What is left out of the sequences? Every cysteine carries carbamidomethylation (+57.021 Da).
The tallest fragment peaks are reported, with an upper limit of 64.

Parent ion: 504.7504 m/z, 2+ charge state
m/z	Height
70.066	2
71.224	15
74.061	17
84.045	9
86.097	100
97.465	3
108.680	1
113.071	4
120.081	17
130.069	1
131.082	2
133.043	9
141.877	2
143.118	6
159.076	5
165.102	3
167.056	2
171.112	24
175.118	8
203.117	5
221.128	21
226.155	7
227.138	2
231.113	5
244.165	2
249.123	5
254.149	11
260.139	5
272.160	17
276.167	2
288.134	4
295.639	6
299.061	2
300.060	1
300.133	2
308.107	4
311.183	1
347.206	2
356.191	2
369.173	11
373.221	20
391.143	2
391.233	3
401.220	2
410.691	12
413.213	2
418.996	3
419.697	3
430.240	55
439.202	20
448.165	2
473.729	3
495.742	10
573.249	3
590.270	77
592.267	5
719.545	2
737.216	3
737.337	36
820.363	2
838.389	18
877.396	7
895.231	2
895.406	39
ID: [+42.0106]-KATSCFPR, 0.70 / [+42.0106]-KTASCFPR, 0.15
Fragment annotation, assuming the first:
590.270: b5
430.240: b4
737.337: b6
171.112: b1
838.389: y7
74.061: immonium T
120.081: immonium F
410.691: y7-H2O²⁺
369.173: b6²⁺
495.742: parent-H2O²⁺
133.043: immonium C(cam)
175.118: y1
143.118: a1
295.639: b5²⁺
308.107: int. CF
573.249: b5-NH3
419.697: y7²⁺
820.363: y7-H2O
413.213: b4-NH3
70.066: immonium P

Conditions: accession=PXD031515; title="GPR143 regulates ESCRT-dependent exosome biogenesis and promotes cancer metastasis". The sample is from Homo sapiens. MS used: Q Exactive.